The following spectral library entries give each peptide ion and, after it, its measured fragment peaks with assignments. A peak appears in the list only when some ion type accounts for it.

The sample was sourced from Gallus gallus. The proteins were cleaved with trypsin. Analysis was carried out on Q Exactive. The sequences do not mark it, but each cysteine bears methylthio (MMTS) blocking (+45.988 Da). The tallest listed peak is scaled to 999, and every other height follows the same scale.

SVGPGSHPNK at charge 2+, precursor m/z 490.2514
110.072/120 = imm(H)
127.087/125 = GP-CO internal
155.082/73 = GP internal
159.112/999 = a2
169.097/107 = b2-H2O
187.107/373 = b2
212.103/51 = PN internal
244.129/77 = b3
351.176/30 = b8-H2O^2
358.208/208 = y3
368.691/218 = y7^2
379.174/58 = PGSH internal
388.691/25 = y8-NH3^2
397.202/365 = y8^2
436.194/191 = SHPN internal
481.736/65 = parent-NH3^2
495.268/36 = y4
622.298/31 = b7
639.321/142 = y6
736.374/110 = y7
775.385/52 = y8-H2O
793.396/456 = y8
Assignment confidence: 0.98

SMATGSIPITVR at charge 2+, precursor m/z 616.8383
104.053/113 = imm(M)
175.119/545 = y1
191.085/686 = a2
219.080/659 = b2
585.373/999 = y5
698.456/137 = y6
785.484/278 = y7
842.511/636 = y8
943.558/667 = y9
996.577/99 = y10-H2O
1014.596/598 = y10
Assignment confidence: 0.99

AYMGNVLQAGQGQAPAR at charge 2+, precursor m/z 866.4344
104.053/98 = imm(M)
136.075/189 = imm(Y)
175.119/115 = y1
207.113/229 = a2
235.108/214 = b2
271.140/90 = GNV internal
303.112/156 = MGN internal
326.183/66 = y3-NH3
343.209/264 = y3
402.180/87 = MGNV internal
414.243/172 = y4
599.328/175 = y6
619.256/107 = b6-NH3
727.385/87 = y7
784.407/551 = y8
855.443/660 = y9
966.479/139 = y10-NH3
983.501/728 = y10
1079.554/57 = y11-NH3
1096.586/999 = y11
1195.657/169 = y12
1309.696/86 = y13
1366.722/236 = y14
Assignment confidence: 0.99

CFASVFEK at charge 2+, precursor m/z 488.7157
120.081/920 = imm(F)
122.008/141 = a1
147.112/306 = y1
258.143/292 = y2-H2O
269.078/999 = a2
276.152/197 = y2
297.073/129 = b2
334.179/27 = SVF internal
405.215/52 = y3-H2O
423.225/284 = y3
522.292/60 = y4
609.322/173 = y5
680.364/394 = y6
Assignment confidence: 0.99

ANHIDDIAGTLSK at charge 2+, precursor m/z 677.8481
110.072/999 = imm(H)
158.092/193 = a2
234.144/533 = y2
305.139/400 = b3-H2O
323.146/817 = b3
347.229/179 = y3
505.298/183 = y5
576.341/184 = y6
585.312/651 = y11^2
669.341/300 = parent-NH3^2
919.474/772 = y9
990.470/227 = b10-H2O
1032.561/394 = y10
Assignment confidence: 0.99